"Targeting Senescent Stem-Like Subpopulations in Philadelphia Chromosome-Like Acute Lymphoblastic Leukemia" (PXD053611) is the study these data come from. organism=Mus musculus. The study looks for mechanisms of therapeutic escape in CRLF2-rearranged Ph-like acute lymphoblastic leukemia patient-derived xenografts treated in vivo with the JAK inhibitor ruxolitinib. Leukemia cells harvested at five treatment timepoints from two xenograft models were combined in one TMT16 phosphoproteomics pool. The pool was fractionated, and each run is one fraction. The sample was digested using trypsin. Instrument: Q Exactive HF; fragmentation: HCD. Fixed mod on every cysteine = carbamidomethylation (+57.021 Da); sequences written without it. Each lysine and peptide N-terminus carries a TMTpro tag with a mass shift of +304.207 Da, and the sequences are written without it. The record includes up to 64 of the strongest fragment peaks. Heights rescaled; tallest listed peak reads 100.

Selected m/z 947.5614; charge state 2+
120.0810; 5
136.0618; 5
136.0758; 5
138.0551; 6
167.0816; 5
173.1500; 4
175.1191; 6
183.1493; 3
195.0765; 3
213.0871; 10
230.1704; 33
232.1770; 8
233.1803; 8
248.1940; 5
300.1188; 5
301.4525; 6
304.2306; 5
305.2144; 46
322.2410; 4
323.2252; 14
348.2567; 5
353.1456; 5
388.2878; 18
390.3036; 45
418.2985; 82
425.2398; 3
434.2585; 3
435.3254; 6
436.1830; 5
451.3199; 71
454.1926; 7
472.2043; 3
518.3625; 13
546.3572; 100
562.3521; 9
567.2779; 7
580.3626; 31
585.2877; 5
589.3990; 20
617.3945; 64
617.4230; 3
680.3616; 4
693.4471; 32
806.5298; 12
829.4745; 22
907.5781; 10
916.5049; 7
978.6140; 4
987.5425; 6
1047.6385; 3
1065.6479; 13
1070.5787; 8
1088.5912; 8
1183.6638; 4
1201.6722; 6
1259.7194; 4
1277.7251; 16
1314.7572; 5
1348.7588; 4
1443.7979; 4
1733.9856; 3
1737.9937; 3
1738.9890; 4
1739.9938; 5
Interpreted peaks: 451.3199 y1 +K, 580.3626 y2 +E, 693.4471 y3 +L, 806.5298 y4 +L, 907.5781 y5 +T, 978.6140 y6 +A, 1065.6479 y7 +S, 1277.7251 y9 +PD, 1348.7588 y10 +A, 418.2985 b1 +L, 546.3572 b2 +Q, 617.3945 b3 +A, 829.4745 b5 +PD, 916.5049 b6 +S, 987.5425 b7 +A, 1088.5912 b8 +T, 1201.6722 b9 +L, 1314.7572 b10 +L, 1443.7979 b11 +E, 562.3521 y2-H2O, 1047.6385 y7-H2O, 1259.7194 y9-H2O, 1070.5787 b8-H2O, 1183.6638 b9-H2O, 390.3036 a1, 518.3625 a2, 589.3990 a3, 213.0871 internal-PD, 300.1188 internal-PDS, 472.2043 internal-PDSAT, 585.2877 internal-PDSATL, 305.2144 cleaved tag
Proposed peptides:
- LQAPDSATLLEK	99%
Formula: C72[13C]14H146N16[15N]4O26; Calculated mass: 1893.1068 Da; Precursor error: +0.8 ppm; Intensity explained: 76%; Cleavages seen: 10 of 11; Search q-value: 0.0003; Observed mass: 1893.108 Da; Order not shown by the fragments: P4-D5